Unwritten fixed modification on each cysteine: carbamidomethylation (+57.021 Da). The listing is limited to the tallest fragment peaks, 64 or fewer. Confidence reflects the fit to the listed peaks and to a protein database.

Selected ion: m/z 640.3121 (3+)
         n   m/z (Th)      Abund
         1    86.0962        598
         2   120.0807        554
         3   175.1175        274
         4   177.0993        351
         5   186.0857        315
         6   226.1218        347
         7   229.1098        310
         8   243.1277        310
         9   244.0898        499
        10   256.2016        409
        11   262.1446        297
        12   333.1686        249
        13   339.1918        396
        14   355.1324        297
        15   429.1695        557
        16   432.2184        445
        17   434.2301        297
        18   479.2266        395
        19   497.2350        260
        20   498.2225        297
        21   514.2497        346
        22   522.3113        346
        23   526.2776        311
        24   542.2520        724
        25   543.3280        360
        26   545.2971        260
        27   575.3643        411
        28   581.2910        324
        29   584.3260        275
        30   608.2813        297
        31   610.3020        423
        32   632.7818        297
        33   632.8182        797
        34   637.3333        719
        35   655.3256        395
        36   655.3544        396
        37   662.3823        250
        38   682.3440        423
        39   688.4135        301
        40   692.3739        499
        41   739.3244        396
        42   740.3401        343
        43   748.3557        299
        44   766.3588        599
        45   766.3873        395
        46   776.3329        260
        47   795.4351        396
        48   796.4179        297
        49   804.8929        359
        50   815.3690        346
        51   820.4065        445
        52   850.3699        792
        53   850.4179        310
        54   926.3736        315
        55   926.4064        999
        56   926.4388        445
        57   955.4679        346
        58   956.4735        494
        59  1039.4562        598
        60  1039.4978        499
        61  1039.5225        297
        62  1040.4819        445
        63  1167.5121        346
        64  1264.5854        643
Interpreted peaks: 175.12 y1; 262.14 y2; 522.31 y4; 637.33 y5; 766.36 y6; 926.41 y7; 1039.50 y8; 1264.59 y10; 244.09 b2; 429.17 b4; 542.25 b5; 655.33 b6; 748.36 y6-H2O; 86.10 immonium L/I; 120.08 immonium F
Putative peptide: DQQGIIPQLCEDLFSR, probability 99%
Modifications: only the fixed ones; Formula: C82H131N23O28S; Precursor error: -5.7 ppm; Intensity explained: 30%; Bond coverage: 11 of 15; Source protein: Kinesin-like protein KIF1A (KIF1A, Q12756); Taxon: Homo sapiens; Neutral mass: 1917.914 Da

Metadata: Organism of origin: Homo sapiens. Recorded for this sample: material: induced pluripotent stem cells; strain: 32R1-P32. Peptides were generated by digestion with trypsin. Recorded on TripleTOF 5600.